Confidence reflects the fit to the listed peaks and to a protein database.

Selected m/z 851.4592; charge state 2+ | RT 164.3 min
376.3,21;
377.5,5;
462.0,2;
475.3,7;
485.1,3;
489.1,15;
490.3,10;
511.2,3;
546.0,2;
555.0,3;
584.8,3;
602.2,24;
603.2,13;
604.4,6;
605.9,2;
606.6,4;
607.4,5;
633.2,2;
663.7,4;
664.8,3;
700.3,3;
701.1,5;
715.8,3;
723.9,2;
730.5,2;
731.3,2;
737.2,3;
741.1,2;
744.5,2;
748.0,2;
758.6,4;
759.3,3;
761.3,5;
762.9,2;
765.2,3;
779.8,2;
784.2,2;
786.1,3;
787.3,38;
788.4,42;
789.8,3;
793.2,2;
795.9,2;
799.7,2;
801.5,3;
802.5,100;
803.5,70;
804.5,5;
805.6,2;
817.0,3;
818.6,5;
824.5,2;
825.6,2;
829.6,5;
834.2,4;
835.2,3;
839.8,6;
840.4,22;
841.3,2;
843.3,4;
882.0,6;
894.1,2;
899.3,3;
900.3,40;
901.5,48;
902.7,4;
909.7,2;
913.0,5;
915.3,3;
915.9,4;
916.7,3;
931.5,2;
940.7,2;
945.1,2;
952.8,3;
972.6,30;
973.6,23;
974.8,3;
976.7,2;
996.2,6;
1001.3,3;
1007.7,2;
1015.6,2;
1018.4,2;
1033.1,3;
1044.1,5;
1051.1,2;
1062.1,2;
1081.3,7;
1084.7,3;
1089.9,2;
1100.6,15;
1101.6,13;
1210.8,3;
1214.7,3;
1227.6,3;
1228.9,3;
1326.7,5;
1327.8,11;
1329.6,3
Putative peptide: (ac)-MEWIQGLPTEVK(tmt), 0.99
Mods: acetylation on the N-terminus and a TMT 6/10/11-plex tag on K12
Elemental formula: C75[13C]4H125N16[15N]O22S
Precursor error: +1.7 ppm
Intensity explained: 45%
Bonds covered: 8 of 11
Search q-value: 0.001
Taxon: Paratrimastix pyriformis
Order not fixed by the main ion series: M1-W3, P8-T9
Peak assignments: 376.3 = y1, 475.3 = y2, 604.4 = y3, 802.5 = y5, 972.6 = y7, 1100.6 = y8, 489.1 = b3, 602.2 = b4, 787.3 = b6, 900.3 = b7, 1227.6 = b10, 1326.7 = b11, 759.3 = a6, 377.5 = y1 M+1, 603.2 = b4 M+1, 973.6 = y7 M+1, 1101.6 = y8 M+1

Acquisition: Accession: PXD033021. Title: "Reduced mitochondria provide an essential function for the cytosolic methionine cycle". Material from Paratrimastix pyriformis was analysed. For digestion, trypsin was used. Acquisition: CID on Orbitrap Fusion. Low-resolution MS/MS; allow 0.5 m/z on fragment masses.